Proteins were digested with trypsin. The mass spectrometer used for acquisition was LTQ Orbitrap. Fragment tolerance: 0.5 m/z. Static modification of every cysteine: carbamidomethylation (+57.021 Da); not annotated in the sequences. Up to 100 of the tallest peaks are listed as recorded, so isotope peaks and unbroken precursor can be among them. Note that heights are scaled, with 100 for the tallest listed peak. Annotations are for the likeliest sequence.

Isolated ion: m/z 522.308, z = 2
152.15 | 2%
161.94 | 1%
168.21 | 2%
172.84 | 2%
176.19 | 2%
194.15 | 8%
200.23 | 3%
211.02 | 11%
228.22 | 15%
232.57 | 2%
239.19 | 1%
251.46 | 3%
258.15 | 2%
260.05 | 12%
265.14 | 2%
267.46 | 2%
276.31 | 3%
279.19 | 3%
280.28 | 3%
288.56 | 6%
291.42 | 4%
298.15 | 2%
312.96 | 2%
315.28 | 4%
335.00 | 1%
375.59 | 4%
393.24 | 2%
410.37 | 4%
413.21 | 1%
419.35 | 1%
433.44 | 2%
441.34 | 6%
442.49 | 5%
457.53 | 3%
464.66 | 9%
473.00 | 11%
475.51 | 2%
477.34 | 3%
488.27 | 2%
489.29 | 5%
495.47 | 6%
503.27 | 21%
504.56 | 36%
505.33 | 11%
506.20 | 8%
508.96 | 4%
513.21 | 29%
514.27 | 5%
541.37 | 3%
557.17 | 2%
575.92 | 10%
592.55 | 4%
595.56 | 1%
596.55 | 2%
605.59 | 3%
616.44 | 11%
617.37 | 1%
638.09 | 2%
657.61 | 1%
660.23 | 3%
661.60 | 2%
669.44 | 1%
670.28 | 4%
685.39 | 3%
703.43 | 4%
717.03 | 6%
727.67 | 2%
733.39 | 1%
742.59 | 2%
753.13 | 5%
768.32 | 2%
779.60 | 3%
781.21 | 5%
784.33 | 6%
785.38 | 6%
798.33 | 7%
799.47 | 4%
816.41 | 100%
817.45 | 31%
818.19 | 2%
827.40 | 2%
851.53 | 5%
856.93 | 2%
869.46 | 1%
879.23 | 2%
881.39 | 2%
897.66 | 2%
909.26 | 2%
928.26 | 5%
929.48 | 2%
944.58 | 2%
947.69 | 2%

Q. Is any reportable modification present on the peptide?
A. No, none to report.

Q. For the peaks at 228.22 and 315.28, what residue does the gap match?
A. Observed 87.06, residue mass 87.03, matched to serine (S).

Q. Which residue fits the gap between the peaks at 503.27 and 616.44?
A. The spacing comes out at 113.17. That corresponds to leucine or isoleucine (L/I), residue mass 113.08.

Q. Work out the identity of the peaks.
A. 260.05 -> y2 +IK | 503.27 -> y4 +QD | 616.44 -> y5 +L | 816.41 -> y7 +SL | 944.58 -> y8 +Q | 473.00 -> y8++ | 228.22 -> b2 +VQ | 315.28 -> b3 +S | 541.37 -> b5 +LL | 784.33 -> b7 +QD | 897.66 -> b8 +I | 211.02 -> b2-NH3 | 298.15 -> b3-NH3 | 200.23 -> a2 | 513.21 -> prec-H2O++ | 617.37 -> y5 13C | 817.45 -> y7 13C

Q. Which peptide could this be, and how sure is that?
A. VQSLLQDIK [0.99]

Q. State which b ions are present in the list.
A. b2, b3, b5, b7 and b8.

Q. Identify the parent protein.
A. Uncharacterized protein (OsJ_23335, A3BH76), residues 257 to 265 (shared; other genes: 3).

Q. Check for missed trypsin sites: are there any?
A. There are none.

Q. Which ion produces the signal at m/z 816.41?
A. Ion: y7. m/z: 816.41. Corresponds to the last 7 residues (SLLQDIK), charge 1+.